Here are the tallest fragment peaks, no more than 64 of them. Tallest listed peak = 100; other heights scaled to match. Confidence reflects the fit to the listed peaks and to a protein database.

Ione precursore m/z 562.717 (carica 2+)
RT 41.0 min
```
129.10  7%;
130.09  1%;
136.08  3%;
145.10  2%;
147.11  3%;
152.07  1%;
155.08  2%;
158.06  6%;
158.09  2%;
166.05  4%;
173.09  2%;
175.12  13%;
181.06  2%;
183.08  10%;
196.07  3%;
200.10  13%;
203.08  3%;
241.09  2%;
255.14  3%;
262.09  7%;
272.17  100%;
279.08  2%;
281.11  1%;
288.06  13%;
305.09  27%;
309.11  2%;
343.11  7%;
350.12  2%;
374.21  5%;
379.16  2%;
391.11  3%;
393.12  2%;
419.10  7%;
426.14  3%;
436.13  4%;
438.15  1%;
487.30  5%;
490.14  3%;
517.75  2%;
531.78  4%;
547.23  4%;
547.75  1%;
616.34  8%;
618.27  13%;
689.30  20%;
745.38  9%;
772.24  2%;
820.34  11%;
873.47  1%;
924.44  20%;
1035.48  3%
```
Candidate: [Carbamyl]-NM[Oxidation]MAAC[Carbamidomethyl]DPR
Confidence in the match: likely
Close rivals: none in contention
Precursor neutral mass: 1123.419 Da
Fragment assignments: 158.06 b1; 158.09 y1-NH3; 175.12 y1; 203.08 int MA; 241.09 b2-CH4SO; 255.14 y2-NH3; 272.17 y2; 279.08 int M[Oxidation]M; 288.06 b2-NH3; 305.09 b2; 350.12 int M[Oxidation]MA; 419.10 b3-NH3; 436.13 b3; 490.14 b4-NH3; 547.23 y4; 618.27 y5; 689.30 y6; 820.34 y7

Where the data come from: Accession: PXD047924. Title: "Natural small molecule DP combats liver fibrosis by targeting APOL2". Derived from Homo sapiens. Experimental condition: strain: LX-2; material: hepatic stellate cells (live-cell labeling); comparison: 10 µM DP-PT probe versus no-probe control. Enzyme used for proteolysis: trypsin. Spectra were acquired by HCD fragmentation; the instrument was Q Exactive.